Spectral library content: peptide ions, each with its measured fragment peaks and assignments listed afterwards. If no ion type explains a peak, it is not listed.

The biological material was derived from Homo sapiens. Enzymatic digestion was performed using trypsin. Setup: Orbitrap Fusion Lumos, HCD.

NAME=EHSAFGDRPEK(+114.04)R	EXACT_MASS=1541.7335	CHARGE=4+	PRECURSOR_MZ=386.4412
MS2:
175.119(67) [y1]  239.117(12) [a2]  249.098(41) [b2-H2O]  267.109(25) [b2]
336.130(26) [b3-H2O]  354.140(15) [b3]  400.232(17) [y5 2+]  407.169(27) [b4-H2O]
417.258(17) [y2]  425.184(15) [b4]  449.231(14) [y6-NH3 2+]  457.745(82) [y6 2+]
486.262(100) [y7 2+]  643.352(27) [y4]
Confidence in the match: 99%

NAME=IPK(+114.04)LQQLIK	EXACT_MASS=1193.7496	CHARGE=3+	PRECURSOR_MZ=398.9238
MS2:
129.102(75) [y1-H2O]  130.086(51) [y1-NH3]  147.112(100) [y1]  260.196(41) [y2]
361.230(22) [y8 3+]  373.281(32) [y3]  453.281(39) [b3]  483.331(24) [y4-H2O]
484.314(53) [y4-NH3]  501.340(24) [y4]  541.340(31) [y8 2+]  742.491(49) [y6]
822.493(38) [b6]
Confidence in the match: 99%

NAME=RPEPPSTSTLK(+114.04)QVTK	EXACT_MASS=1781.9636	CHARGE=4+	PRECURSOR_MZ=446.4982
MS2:
147.113(10) [y1]  157.097(3) [internal PS-CO]  161.092(4) [internal ST-CO]  171.076(4) [internal ST-H2O]
183.100(3) [b3-H2O 2+]  185.092(4) [internal PS]  189.087(5) [internal ST]  195.113(6) [internal PP]
201.122(2) [internal VT]  230.150(4) [y2-H2O]  237.134(3) [b2-NH3]  240.632(3) [b4 2+]
248.160(22) [y2]  254.161(55) [b2]  347.229(11) [y3]  355.209(7) [a3]
365.193(29) [b3-H2O]  371.205(3) [internal K(+114.04)Q]  383.204(100) [b3]  415.759(3) [y6 2+]
457.277(8) [y4-H2O]  458.263(8) [y4-NH3]  470.272(5) [internal K(+114.04)QV]  475.288(15) [y4]
480.257(28) [b4]  551.311(5) [y9-H2O 2+]  560.317(2) [y9 2+]  577.317(4) [b5]
646.331(6) [b6-H2O]  652.360(8) [y11 2+]  664.343(5) [b6]  717.425(23) [y5]
747.379(2) [b7-H2O]  830.507(11) [y6]  834.413(3) [b8-H2O]  931.553(9) [y7]
935.456(4) [b9-H2O]  1018.584(9) [y8]  1119.632(5) [y9]  1206.659(5) [y10]
Confidence in the match: 99%